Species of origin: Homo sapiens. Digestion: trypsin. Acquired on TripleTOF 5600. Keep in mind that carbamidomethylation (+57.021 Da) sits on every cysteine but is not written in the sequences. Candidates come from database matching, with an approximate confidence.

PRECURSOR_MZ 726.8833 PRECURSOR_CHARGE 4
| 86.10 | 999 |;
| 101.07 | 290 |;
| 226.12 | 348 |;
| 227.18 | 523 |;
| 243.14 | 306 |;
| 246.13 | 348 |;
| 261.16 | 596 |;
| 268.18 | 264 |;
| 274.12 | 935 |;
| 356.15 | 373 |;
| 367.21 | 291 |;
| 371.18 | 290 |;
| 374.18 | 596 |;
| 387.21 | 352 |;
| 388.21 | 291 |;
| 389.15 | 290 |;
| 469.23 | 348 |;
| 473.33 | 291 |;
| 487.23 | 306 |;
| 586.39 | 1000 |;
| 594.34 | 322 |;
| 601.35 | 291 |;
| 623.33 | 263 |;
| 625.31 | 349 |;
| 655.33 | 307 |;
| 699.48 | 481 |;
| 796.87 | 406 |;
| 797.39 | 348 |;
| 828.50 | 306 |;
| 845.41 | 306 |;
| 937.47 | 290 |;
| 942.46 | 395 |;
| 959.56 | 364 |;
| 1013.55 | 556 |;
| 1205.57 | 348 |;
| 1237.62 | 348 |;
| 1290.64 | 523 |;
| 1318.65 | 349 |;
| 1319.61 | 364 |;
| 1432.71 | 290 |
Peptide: LCIYTDNSIRPEELLQMELLLVNK (fairly confident, 90%)
PTMs: only the fixed ones
Elemental formula: C128H214N32O40S2
Error: -3.3 ppm
Share of listed intensity explained: 45%
Bond coverage: 7 of 23
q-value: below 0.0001
Protein's organism: Homo sapiens
Residues the ladder does not order: L1-C2, Y4-Q16, L20-V22, N23-K24
Fragment ions:
imm. L/I: 86.10
imm. Q: 101.07
a2: 246.13
y2: 261.16
b2: 274.12
internal-PEE: 356.15
internal-MEL: 374.18
b3: 387.21
internal-QME: 389.15
internal-PEEL: 469.23
y5: 586.39
y6: 699.48
y7: 828.50
y8: 959.56